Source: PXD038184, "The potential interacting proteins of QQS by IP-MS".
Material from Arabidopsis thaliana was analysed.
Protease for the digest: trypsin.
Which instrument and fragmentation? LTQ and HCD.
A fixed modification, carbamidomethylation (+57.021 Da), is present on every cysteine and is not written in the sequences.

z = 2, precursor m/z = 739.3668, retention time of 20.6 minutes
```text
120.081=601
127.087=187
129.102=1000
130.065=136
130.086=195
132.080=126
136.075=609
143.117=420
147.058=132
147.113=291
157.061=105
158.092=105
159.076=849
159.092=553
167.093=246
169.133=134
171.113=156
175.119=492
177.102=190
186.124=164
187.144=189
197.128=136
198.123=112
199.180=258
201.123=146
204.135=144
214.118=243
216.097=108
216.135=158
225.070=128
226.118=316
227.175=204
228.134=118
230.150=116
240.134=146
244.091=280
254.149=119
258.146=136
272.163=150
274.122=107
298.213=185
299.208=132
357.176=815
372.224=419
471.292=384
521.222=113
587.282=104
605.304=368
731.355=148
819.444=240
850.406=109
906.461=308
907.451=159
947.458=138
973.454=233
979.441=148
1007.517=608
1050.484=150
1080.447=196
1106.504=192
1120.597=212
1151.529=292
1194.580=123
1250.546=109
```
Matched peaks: nothing assigned
Top hit: unidentified
Neutral mass: 1476.719 Da